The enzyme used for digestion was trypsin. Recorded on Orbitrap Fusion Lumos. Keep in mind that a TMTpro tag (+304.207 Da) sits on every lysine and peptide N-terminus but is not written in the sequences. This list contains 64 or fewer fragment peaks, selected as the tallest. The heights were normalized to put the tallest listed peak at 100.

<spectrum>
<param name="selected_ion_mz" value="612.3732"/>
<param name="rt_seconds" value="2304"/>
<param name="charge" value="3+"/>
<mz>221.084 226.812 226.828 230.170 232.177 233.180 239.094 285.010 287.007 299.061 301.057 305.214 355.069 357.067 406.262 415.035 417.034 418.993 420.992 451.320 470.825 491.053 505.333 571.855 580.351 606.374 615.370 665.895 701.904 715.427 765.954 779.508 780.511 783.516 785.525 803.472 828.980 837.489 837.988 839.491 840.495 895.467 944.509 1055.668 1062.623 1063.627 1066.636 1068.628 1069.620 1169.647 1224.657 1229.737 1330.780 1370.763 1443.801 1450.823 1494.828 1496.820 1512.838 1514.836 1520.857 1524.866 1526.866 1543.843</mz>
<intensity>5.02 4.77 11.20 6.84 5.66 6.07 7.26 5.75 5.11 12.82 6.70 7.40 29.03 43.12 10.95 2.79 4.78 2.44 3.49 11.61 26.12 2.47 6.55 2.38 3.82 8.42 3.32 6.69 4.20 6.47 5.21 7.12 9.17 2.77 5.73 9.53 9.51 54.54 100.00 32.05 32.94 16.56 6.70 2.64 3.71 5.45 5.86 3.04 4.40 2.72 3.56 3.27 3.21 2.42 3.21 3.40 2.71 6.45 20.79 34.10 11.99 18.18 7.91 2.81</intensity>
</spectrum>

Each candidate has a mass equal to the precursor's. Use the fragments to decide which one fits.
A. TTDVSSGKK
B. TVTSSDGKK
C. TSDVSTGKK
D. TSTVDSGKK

B, which is TVTSSDGKK.

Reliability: very strong, 99%
Fragment assignments: 451.320 y1 | 470.825 y3(2+) | 1055.668 y4 | 571.855 y5(2+) | 1229.737 y6 | 615.370 y6(2+) | 1330.780 y7 | 665.895 y7(2+) | 715.427 y8(2+) | 406.262 b1 | 505.333 b2 | 606.374 b3 | 895.467 b6 | 305.214 tag ion